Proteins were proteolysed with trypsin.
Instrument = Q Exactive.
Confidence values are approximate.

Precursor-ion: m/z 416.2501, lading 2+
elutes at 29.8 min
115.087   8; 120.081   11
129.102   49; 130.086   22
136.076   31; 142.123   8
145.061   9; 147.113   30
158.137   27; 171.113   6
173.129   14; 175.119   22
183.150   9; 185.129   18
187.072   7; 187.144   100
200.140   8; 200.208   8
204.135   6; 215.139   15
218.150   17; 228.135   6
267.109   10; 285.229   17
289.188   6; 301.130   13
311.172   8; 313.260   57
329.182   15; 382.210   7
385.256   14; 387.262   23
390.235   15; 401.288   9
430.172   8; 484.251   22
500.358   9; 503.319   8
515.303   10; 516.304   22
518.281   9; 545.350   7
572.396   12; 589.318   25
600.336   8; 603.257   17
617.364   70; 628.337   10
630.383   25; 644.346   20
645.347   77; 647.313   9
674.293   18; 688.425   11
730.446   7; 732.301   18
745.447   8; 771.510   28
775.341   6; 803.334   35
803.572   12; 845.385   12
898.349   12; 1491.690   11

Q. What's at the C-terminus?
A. Lysine, K.

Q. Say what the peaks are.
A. y1 (147.113), y2 (218.150), y3 (289.188), y4 (390.235), y5 (503.319), y6 (617.364), y7 (730.446), b2 (215.139), b3 (329.182), y1-H2O (129.102), y1-NH3 (130.086), y2-H2O (200.140), y6-NH3 (600.336), b3-H2O (311.172), a2 (187.144)

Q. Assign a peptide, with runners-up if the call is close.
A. TLNLTAAK
Posterior probability: 99%

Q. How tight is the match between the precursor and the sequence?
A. The theoretical value, m/z 416.2504, yields a relative error of -0.6 ppm.